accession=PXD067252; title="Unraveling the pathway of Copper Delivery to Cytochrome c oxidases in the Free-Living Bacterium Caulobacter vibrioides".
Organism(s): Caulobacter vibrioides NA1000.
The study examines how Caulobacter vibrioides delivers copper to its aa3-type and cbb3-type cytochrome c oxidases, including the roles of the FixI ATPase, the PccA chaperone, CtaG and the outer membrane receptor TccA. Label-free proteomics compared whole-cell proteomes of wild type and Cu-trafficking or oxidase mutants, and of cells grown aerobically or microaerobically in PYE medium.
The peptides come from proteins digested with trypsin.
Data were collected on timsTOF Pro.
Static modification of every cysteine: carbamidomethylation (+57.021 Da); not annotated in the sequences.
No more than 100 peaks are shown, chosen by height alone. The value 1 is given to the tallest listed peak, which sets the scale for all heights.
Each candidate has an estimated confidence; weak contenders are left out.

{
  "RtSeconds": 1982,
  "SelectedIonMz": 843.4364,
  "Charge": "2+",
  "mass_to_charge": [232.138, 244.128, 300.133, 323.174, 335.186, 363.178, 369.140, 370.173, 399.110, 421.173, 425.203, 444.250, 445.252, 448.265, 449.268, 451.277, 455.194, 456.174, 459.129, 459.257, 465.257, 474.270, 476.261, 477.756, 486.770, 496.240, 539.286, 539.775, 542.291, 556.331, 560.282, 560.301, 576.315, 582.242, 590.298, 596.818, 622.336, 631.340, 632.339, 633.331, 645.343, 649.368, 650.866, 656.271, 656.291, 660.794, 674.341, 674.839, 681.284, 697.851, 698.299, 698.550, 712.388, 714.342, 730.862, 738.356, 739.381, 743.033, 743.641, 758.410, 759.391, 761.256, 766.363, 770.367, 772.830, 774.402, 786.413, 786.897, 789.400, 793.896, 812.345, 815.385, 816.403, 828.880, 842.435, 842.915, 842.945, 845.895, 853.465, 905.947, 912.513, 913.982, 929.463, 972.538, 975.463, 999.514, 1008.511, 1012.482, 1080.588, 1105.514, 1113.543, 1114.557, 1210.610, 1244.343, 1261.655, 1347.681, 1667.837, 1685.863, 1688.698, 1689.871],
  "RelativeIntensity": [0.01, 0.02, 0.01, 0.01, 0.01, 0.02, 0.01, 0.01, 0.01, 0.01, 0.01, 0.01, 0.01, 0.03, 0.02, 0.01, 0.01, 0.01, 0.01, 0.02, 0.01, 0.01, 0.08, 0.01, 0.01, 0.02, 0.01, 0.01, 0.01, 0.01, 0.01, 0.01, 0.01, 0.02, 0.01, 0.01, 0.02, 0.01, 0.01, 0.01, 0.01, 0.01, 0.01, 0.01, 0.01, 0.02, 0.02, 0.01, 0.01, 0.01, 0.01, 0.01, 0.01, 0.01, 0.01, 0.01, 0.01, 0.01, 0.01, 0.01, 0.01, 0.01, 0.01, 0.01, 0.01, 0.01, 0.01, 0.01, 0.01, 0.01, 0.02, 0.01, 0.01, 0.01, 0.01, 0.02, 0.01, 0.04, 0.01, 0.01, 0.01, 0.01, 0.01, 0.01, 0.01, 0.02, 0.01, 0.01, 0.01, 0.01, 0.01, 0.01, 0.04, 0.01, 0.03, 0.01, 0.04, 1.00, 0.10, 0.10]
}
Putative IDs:
* LPQHPNALTFAAYDK - 99%
Molecular formula: C78H116N20O22
Theoretical neutral mass: 1684.8573 Da
Explained intensity: 54%
Bond coverage: 9 of 14
Protein: L-serine dehydratase (CCNA_03206, A0A0H3CB11)
Protein's organism: Caulobacter vibrioides
Measured neutral mass: 1684.858 Da
Peaks accounted for:
  244.128 y2-H2O+
  425.203 y3+
  448.265 a4+
  476.261 b4+
  486.770 b9++
  496.240 y4+
  560.301 b10++
  622.336 b12-H2O++
  631.340 b12++
  674.341 y12++
  674.839 y12++ iso1
  714.342 y6+
  786.897 y14++
  815.385 y7+
  853.465 b8-H2O+
  999.514 y9+
  1210.610 y11+
  1685.863 prec+